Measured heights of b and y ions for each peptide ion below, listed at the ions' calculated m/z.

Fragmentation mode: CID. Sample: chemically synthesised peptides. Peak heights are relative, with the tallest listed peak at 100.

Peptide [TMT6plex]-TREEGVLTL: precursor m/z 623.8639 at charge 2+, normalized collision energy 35
> 507.793	100 <b7++>
> 558.317	84 <b8++>
> 451.251	45 <b6++>
> 1014.578	31 <b7>
> 901.494	30 <b6>
> 373.206	25 <b4++>
> 233.150	14 <y2>
> 401.716	13 <b5++>
> 745.404	8 <b4>
> 487.319	6 <b2>
> 502.324	6 <y5>
> 445.302	5 <y4>
> 616.362	5 <b3>
> 802.426	5 <b5>
> 458.759	4 <y8++>
> 1115.626	3 <b8>
> 346.234	2 <y3>
> 916.510	2 <y8>
> 331.218	1 <b1>
> 760.409	1 <y7>

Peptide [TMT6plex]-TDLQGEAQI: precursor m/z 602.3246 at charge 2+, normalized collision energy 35
> 873.452	100 <b6>
> 687.387	52 <b4>
> 944.489	43 <b7>
> 559.329	17 <b3>
> 331.218	15 <b1>
> 260.160	12 <y2>
> 517.262	11 <y5>
> 744.409	11 <b5>
> 645.320	5 <y6>
> 1072.547	5 <b8>
> 446.245	3 <b2>
> 460.240	3 <y4>
> 758.404	3 <y7>

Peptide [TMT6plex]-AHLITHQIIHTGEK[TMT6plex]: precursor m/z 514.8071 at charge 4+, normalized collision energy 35
> 498.963	100 <b11+++>
> 697.417	94 <b10++>
> 628.887	77 <b9++>
> 562.340	65 <y3>
> 438.266	63 <b2>
> 551.350	62 <b3>
> 664.434	57 <b4>
> 572.345	49 <b8++>
> 464.931	46 <y10+++>
> 663.387	46 <y4>
> 560.984	45 <b13+++>
> 505.318	43 <y2>
> 646.370	43 <y9++>
> 376.276	32 <y1>
> 332.721	31 <b4++>
> 502.626	28 <y11+++>
> 465.280	25 <b10+++>
> 577.840	25 <y8++>
> 276.179	20 <b3++>
> 765.482	18 <b5>
> 400.727	17 <y5++>
> 383.245	15 <b5++>
> 431.249	15 <y9+++>
> 451.774	14 <b6++>
> 457.269	12 <y6++>
> 747.941	12 <b11++>
> 753.435	11 <y11++>
> 419.594	8 <b9+++>
> 540.321	8 <y12+++>
> 800.446	8 <y5>
> 381.899	6 <b8+++>
> 219.637	5 <b2++>
> 301.207	5 <b1>
> 344.205	3 <b7+++>
> 385.563	3 <y8+++>
> 586.007	3 <y13+++>
> 913.530	3 <y6>
> 809.978	2 <y12++>
> 902.541	2 <b6>
> 1026.615	2 <y7>
> 1256.768	2 <b9>

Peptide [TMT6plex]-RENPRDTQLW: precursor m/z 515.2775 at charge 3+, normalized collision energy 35
> 670.368	100 <b9++>
> 499.272	64 <b6++>
> 662.314	37 <y5>
> 613.826	32 <b8++>
> 409.711	27 <y6++>
> 205.097	20 <y1>
> 318.181	14 <y2>
> 441.759	7 <b5++>
> 549.796	7 <b7++>
> 547.287	6 <y4>
> 315.182	4 <b3++>
> 258.161	3 <b2++>
> 386.271	2 <b1>
> 915.468	2 <y7>
> 193.639	1 <b1++>
> 458.238	1 <y7++>
> 629.357	1 <b3>
> 1029.511	1 <y8>

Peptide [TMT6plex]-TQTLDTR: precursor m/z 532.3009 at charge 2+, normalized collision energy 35
> 788.435	100 <b5>
> 276.167	63 <y2>
> 175.119	3 <y1>
> 504.278	3 <y4>
> 889.483	3 <b6>
> 459.276	2 <b2>
> 673.408	2 <b4>
> 560.324	1 <b3>
> 733.384	1 <y6>

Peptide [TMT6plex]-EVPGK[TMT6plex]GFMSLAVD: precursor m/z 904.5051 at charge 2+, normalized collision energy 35
> 788.452	100 <b11++>
> 837.986	63 <b12++>
> 752.934	44 <b10++>
> 696.391	29 <b9++>
> 839.397	21 <y8>
> 458.281	13 <b2>
> 652.875	13 <b8++>
> 1350.729	12 <y11>
> 359.213	9 <b1>
> 587.355	8 <b7++>
> 675.868	2 <y11++>
> 725.402	2 <y12++>
> 969.613	2 <b5>
> 1449.797	2 <y12>
> 513.821	1 <b6++>
> 612.355	1 <b4>
> 782.375	1 <y7>
> 1173.703	1 <b7>
> 1304.744	1 <b8>

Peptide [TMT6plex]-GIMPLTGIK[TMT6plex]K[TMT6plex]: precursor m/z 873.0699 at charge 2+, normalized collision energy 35
> 1214.824	100 <y7>
> 531.316	50 <b3>
> 400.276	37 <b2>
> 607.915	28 <y7++>
> 1345.864	27 <y8>
> 673.436	22 <y8++>
> 903.639	22 <y4>
> 1004.687	22 <y5>
> 733.534	18 <y2>
> 287.192	15 <b1>
> 502.847	14 <y5++>
> 842.501	14 <b6>
> 685.436	13 <b9++>
> 741.453	12 <b5>
> 376.276	11 <y1>
> 1369.864	9 <b9>
> 1012.606	8 <b8>
> 846.618	7 <y3>
> 899.522	6 <b7>
> 1117.771	6 <y6>
> 729.978	5 <y9++>
> 1458.948	3 <y9>
> 628.369	2 <b4>